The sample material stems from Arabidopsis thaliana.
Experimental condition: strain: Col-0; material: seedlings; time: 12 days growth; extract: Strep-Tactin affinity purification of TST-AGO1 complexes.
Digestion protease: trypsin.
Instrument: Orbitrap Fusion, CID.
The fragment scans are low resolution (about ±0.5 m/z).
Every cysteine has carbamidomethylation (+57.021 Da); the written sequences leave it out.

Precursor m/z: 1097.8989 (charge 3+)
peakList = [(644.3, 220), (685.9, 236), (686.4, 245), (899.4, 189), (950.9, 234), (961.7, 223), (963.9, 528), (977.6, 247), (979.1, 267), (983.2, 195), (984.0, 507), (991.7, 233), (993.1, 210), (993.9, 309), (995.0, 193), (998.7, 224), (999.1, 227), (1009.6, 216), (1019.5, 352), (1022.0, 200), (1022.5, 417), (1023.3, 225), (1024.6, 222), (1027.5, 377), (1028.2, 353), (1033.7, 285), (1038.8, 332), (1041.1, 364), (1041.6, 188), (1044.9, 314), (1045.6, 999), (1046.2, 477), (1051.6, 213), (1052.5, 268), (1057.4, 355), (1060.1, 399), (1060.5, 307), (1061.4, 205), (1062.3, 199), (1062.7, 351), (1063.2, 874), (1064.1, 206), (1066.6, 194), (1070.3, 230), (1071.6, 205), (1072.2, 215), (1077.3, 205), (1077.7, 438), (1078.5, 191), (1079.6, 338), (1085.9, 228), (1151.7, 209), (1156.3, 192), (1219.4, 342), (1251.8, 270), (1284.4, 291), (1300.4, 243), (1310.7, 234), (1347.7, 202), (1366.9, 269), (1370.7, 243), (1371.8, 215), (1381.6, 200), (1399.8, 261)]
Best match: QDILQQQQQQQQQGQNPQFQILLQQQK, 90%
Precursor neutral mass: 3290.675 Da
Matched peaks:
y5: 644.3
y15²⁺: 899.4
b16²⁺: 961.7
y16²⁺: 963.9
y8: 998.7
y17²⁺: 1027.5
y20²⁺: 1219.4
y22²⁺: 1347.7
b11: 1366.9
y11: 1370.7
y11 13C: 1371.8